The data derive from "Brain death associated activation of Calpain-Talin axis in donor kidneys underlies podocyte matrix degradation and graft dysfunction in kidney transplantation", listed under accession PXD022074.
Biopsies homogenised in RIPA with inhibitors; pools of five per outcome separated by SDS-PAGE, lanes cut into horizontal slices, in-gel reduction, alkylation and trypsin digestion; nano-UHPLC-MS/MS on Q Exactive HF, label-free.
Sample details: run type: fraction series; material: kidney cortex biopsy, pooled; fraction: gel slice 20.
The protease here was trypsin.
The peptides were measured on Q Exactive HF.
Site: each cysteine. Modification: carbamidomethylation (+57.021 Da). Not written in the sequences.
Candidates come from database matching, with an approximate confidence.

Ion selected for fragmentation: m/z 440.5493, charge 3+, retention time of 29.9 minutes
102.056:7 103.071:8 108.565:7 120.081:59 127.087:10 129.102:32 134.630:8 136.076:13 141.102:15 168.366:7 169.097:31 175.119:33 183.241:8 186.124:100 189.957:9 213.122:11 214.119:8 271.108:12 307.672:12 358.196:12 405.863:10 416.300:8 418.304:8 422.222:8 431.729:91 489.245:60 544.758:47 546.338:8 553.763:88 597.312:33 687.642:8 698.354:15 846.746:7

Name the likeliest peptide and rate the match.
NVEDFTGPRER, probability 99%

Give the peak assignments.
mz,ion
175.119,y1
307.672,y5++
358.196,y6++
431.729,y7++
489.245,y8++
553.763,y9++
214.119,b2
597.312,y5-NH3
698.354,y6-NH3
544.758,y9-H2O++
186.124,a2
102.056,E immonium
120.081,F immonium

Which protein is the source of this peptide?
Signal peptidase complex subunit 3 (SPCS3, P61009), residues 50 to 60.

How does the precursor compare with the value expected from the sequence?
Theoretical m/z 440.5495; mass error -0.4 ppm.